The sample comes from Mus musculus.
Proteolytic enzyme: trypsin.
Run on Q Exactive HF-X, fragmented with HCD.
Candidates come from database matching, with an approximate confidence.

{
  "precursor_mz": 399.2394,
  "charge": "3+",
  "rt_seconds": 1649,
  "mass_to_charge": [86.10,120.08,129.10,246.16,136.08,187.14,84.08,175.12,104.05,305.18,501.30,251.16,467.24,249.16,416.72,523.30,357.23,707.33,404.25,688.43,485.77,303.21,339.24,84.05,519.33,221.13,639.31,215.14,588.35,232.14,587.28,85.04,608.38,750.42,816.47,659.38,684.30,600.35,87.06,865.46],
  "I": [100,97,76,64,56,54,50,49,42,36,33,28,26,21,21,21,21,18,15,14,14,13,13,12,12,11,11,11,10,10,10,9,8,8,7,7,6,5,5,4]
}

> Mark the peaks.
immonium K-NH3 84.08, immonium L/I 86.10, y1-H2O 129.10, y5++ 251.16, y3 305.18, b3 339.24, y4 404.25, y5 501.30, b5-H2O 519.33, b6 608.38, y7 659.38

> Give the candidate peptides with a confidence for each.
{"KLPPTASPVSAK": "confident, 99%"}

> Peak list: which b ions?
b3 and b6.